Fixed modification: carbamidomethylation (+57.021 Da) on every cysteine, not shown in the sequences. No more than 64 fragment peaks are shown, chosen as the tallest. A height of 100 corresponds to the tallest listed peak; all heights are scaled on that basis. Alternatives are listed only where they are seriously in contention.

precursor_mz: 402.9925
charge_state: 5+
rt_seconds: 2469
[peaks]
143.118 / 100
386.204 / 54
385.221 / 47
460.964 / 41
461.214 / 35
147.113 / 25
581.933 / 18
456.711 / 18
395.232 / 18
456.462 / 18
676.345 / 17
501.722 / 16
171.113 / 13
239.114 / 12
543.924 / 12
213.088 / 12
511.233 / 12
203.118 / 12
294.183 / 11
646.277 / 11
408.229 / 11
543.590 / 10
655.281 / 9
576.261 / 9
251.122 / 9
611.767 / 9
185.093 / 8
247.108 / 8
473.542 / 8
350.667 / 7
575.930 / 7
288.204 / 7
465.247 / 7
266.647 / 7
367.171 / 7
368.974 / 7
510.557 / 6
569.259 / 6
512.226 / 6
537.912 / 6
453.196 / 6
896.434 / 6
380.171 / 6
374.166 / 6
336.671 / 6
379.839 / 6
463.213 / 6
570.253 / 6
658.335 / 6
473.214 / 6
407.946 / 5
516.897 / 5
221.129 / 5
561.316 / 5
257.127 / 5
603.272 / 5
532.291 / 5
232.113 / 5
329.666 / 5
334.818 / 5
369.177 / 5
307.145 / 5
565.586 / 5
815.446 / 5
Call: GIPDGHRHMNGYGSHTFK
Estimated probability: 99%
Other possibilities: none found
Formula: C87H127N29O25S
Precursor error: -0.9 ppm
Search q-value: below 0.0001
Measured neutral mass: 2009.926 Da
Interpreted peaks: {"143.118": "a2", "147.113": "y1", "171.113": "b2", "266.647": "y4++", "294.183": "y2", "329.666": "y6-H2O++", "368.974": "y16^5", "369.177": "y16^5 isotope", "395.232": "y3", "473.214": "SHTF internal", "532.291": "y4", "543.590": "y14+++", "543.924": "y14+++ isotope", "581.933": "y15+++", "658.335": "y6-H2O", "676.345": "y6", "896.434": "y8"}

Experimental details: This sample is of Mus musculus origin. Sample conditions: material: primary hepatocytes; genotype: liver-specific Cluh knockout. The protease here was trypsin. MS2 spectra: HCD, acquired on Q Exactive.